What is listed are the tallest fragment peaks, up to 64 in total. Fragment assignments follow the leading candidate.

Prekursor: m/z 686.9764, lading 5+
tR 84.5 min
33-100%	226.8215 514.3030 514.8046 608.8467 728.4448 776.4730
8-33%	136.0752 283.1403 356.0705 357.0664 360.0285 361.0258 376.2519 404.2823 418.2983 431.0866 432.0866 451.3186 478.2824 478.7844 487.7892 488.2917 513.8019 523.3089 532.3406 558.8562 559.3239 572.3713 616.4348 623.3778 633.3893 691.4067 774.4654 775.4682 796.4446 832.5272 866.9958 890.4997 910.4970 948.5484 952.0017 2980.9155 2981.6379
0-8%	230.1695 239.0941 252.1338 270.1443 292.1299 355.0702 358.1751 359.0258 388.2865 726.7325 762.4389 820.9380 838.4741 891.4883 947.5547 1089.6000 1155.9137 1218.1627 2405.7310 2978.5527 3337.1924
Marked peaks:
451.3186 → y1
558.8562 → y7^2
623.3778 → y8^2
728.4448 → y10^2
838.4741 → y12^2
559.3239 → y12^3
866.9958 → y13^2
1089.6000 → y17^2
726.7325 → y17^3
532.3406 → b3
633.3893 → b4
796.4446 → b5
910.4970 → b6
283.1403 → int(PGQ)
136.0752 → immonium Y
Top candidate: [+304.2071]-GAVTYNLTEPGQYGGYPLEPLRDALK[+304.2071]
Reliability: 90%
Alternatives: n/a
Mods: a TMTpro tag on the N-terminus and a TMTpro tag on K26 | Theoretical neutral mass: 3429.8430 Da | Bond coverage: 11 of 25 | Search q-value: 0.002 | Organism: Bdellovibrio bacteriovorus | Order taken from the database: G1-V3, L7-E9, P10-Y13, G15-Y16, P17-L18, P20-L25

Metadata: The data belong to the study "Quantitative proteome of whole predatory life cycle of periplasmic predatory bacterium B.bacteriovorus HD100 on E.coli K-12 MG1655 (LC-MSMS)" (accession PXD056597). The sample comes from Bdellovibrio bacteriovorus HD100. Recorded for this sample: strain: HD100 and K-12 MG1655; material: cell pellet; genotype: wild type; medium: Ca/HEPES buffer. Peptides were generated by digestion with trypsin. Which instrument? Orbitrap Fusion Lumos.